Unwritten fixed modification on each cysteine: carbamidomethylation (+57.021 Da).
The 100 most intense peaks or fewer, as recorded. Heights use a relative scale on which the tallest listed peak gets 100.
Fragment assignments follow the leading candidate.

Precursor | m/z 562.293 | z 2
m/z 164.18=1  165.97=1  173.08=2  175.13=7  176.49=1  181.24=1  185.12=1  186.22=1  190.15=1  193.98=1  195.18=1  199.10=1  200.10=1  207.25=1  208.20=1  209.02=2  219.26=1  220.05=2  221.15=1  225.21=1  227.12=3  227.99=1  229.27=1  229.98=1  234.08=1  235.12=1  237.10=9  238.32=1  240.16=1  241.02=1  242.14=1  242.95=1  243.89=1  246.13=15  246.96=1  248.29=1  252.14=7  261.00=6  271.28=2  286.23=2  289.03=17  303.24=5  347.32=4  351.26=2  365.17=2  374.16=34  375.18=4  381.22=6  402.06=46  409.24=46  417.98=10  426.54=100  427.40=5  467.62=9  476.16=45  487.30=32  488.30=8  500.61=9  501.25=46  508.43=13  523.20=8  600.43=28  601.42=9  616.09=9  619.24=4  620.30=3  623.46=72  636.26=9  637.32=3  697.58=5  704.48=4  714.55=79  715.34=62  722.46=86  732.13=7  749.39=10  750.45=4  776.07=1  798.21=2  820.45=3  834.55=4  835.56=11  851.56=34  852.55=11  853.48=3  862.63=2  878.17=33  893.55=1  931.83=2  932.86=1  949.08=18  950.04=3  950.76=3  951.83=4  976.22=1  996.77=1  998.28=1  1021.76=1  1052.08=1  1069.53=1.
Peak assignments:
* 722.46 = y6
* 623.46 = y5
* 402.06 = b3
* 409.24 = y3
* 501.25 = b4
* 374.16 = a3
* 878.17 = b7
* 289.03 = b2
* 246.13 = y2
* 508.43 = y4
* 835.56 = y7
* 616.09 = b5
* 175.13 = y1
* 261.00 = a2
* 704.48 = y6-H2O
Possible sequences:
- [Formyl]-PYIVDVYAR, probability 0.90
PTMs: formylation on the N-terminus
Molecular formula: C53H78N12O15
Calculated mass: 1122.5710 Da
Intensity explained: 42%
Backbone bonds with an ion: 7 of 8
From protein: Enolase (eno, P37869)
Location: 2-10
Organism: Bacillus subtilis
Neutral mass: 1122.571 Da

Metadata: Biological source: Bacillus subtilis subsp. subtilis str. 168. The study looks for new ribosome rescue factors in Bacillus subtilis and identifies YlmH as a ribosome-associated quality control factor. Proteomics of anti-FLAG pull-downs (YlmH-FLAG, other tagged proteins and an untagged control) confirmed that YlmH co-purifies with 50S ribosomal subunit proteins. The sample: strain: 168; material: cells; medium: LB; extract: anti-FLAG affinity pull-down, in-gel tryptic digest. The peptides result from digestion with trypsin. Run on Q Exactive Plus. Low-resolution MS/MS; allow 0.5 m/z on fragment masses.